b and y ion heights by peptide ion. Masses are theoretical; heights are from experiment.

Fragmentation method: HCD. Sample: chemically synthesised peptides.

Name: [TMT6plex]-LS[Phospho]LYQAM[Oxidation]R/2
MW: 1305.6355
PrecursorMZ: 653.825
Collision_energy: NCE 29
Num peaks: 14
175.119 829 y1
322.154 170 y2
343.254 999 b1
393.191 300 y3
510.253 450 b2
521.250 360 y4
623.337 160 b3
684.313 400 y5
786.400 390 b4
797.397 629 y6
914.459 300 b5
964.396 120 y7
985.496 220 b6
1132.531 90 b7

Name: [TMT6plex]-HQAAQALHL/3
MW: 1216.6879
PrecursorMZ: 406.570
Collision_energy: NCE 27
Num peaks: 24
132.102 40 y1
184.118 90 b1^2
248.147 999 b2^2
269.161 549 y2
283.666 729 b3^2
291.174 20 y5^2
319.185 200 b4^2
326.692 10 y6^2
367.229 719 b1
382.245 100 y3
383.214 529 b5^2
418.732 569 b6^2
453.282 160 y4
475.274 40 b7^2
495.288 150 b2
543.804 20 b8^2
566.325 100 b3
581.341 100 y5
637.362 100 b4
652.378 190 y6
723.415 90 y7
765.421 20 b5
836.458 60 b6
949.542 20 b7

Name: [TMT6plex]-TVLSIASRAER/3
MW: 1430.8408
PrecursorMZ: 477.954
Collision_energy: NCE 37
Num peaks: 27
175.119 739 y1
266.154 40 y4^2
304.162 30 y2
309.670 50 y5^2
331.218 210 b1
345.188 60 y6^2
375.199 200 y3
401.730 50 y7^2
430.286 579 b2
445.246 50 y8^2
501.788 140 y9^2
529.332 100 b8^2
531.300 20 y4
543.370 490 b3
551.322 220 y10^2
564.851 10 b9^2
618.332 40 y5
629.372 460 b10^2
630.402 999 b4
689.369 70 y6
743.486 160 b5
802.453 40 y7
814.524 60 b6
889.485 70 y8
901.556 30 b7
1002.569 50 y9
1101.637 40 y10

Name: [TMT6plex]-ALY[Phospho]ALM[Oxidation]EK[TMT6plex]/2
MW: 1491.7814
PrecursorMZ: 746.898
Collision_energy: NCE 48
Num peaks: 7
301.207 999 b1
376.276 539 y1
414.291 539 b2
505.318 150 y2
657.321 320 b3
728.358 240 b4
841.442 70 b5

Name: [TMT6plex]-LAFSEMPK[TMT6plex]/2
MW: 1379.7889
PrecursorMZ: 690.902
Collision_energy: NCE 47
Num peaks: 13
343.254 999 b1
376.276 360 y1
414.291 729 b2
473.328 979 y2
561.360 300 b3
604.369 90 y3
648.392 270 b4
733.412 30 y4
777.434 270 b5
820.444 30 y5
908.475 30 b6
967.512 10 y6
1038.549 10 y7

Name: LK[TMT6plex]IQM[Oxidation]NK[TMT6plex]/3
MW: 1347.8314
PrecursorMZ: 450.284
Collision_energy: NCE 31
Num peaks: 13
236.178 20 b2^2
319.181 60 y3^2
356.750 30 b4^2
376.276 260 y1
383.210 70 y4^2
439.752 20 y5^2
471.349 999 b2
490.319 529 y2
584.433 340 b3
618.381 40 y6^2
637.354 330 y3
712.492 70 b4
765.413 40 y4

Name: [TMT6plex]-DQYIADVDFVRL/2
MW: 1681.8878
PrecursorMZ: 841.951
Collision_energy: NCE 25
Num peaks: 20
288.203 50 y2
345.197 330 b1
387.271 30 y3
473.256 150 b2
534.340 999 y4
636.319 130 b3
649.367 40 y5
748.435 819 y6
776.404 390 b11^2
820.440 130 b5
863.462 60 y7
934.499 130 y8
935.467 649 b6
1034.536 50 b7
1047.583 60 y9
1149.562 430 b8
1210.647 50 y10
1296.631 30 b9
1338.705 70 y11
1395.699 20 b10

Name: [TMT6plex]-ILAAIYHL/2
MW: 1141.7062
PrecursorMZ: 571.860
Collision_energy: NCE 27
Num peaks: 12
269.161 629 y2
343.254 60 b1
432.224 190 y3
456.338 20 b2
506.313 859 b7^2
527.375 30 b3
545.308 20 y4
598.413 230 b4
687.382 30 y6
711.497 599 b5
800.466 20 y7
874.560 999 b6

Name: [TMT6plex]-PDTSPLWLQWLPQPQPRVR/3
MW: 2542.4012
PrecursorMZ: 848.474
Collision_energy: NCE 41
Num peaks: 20
175.119 200 y1
264.174 30 y4^2
274.187 30 y2
376.730 110 y6^2
442.250 310 b2
489.286 140 y8^2
527.341 90 y4
543.298 110 b3
630.330 509 b4
727.382 100 b5
752.453 170 y6
840.466 999 b6
957.547 40 y15^2
977.564 390 y8
1026.546 250 b7
1051.587 50 y17^2
1090.648 60 y9
1139.630 130 b8
1267.688 100 b9
1276.727 60 y10